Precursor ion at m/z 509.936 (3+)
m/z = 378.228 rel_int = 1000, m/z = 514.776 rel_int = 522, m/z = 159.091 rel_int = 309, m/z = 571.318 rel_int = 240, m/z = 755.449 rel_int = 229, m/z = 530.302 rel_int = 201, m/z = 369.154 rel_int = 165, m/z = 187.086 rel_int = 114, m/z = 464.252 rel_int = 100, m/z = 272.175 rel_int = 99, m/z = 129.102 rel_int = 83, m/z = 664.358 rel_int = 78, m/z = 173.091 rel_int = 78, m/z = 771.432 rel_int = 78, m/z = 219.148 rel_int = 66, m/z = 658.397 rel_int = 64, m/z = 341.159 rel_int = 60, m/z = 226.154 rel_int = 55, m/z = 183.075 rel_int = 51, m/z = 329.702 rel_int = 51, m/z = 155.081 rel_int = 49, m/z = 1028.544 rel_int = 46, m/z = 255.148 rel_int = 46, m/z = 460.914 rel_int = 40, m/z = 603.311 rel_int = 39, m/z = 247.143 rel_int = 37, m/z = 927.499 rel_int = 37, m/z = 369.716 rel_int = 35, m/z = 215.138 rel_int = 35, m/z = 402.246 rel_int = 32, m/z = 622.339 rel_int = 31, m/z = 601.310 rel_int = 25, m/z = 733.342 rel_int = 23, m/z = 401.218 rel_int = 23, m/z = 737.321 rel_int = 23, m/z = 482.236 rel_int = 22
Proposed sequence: EAWLTGDPKQQVR
Match confidence: very high, 99%
Modified residues: none; Molecular formula: C67H106N20O21; Calculated mass: 1526.7841 Da; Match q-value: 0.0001; Source protein: ATP synthase subunit alpha (atpA, A0R202); Measured neutral mass: 1526.786 Da; Order taken from the database: E1-A2, G6-D7, Q11-R13
Peak annotations: 159.091 W immonium | 173.091 a2 | 183.075 b2-H2O | 215.138 LT internal | 226.154 PK internal | 329.702 y5 2+ | 369.154 b3-H2O | 369.716 y6-NH3 2+ | 378.228 y6 2+ | 401.218 WLT internal | 402.246 y3 | 464.252 y8 2+ | 482.236 b4-H2O | 514.776 y9 2+ | 530.302 y4 | 571.318 y10 2+ | 658.397 y5 | 664.358 y11 2+ | 755.449 y6 | 927.499 y8 | 1028.544 y9

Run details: The sample was obtained from Mycolicibacterium smegmatis. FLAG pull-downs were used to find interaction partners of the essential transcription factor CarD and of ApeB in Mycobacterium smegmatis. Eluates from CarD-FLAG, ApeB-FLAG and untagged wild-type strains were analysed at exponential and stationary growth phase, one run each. Peptides were generated by digestion with trypsin. Peptides were fragmented with HCD and the spectra were recorded on Orbitrap Fusion Lumos.